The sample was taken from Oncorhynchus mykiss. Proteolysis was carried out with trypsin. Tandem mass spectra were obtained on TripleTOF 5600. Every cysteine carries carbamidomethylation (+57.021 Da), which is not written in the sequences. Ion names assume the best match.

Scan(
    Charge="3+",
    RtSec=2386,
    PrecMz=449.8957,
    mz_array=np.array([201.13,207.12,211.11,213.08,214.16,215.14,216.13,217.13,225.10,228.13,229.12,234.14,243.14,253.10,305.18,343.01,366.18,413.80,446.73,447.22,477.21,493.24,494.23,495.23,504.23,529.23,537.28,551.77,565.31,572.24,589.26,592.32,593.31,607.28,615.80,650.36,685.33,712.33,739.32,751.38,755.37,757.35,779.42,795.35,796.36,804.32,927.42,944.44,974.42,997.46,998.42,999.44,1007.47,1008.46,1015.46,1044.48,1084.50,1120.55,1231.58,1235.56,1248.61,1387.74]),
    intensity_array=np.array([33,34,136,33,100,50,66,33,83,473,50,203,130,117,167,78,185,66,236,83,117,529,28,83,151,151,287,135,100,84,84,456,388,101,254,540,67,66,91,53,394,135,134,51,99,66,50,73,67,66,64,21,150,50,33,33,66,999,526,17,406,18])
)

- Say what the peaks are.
  211.11 b2-NH3
216.13 y2-H2O
228.13 b2
234.14 y2
305.18 y3
366.18 int(IDH)
493.24 y5
494.23 int(QIDH)
495.23 y9-H2O(2+)
504.23 y9(2+)
551.77 y10-H2O(2+)
565.31 a5
592.32 y6
593.31 b5
615.80 y11-H2O(2+)
755.37 y7
1007.47 y9
1120.55 y10
1231.58 y11-NH3
1248.61 y11

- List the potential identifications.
  VQIDHYVGMASK (confidence 99%)

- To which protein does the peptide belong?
  Reticulon (rtn4, A0A8C7WIP1), residues 942 to 953.

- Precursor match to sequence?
  The error is 0.0 ppm, given a calculated m/z of 449.8957.

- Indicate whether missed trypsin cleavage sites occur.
  Count: 0.

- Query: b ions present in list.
  b2 and b5.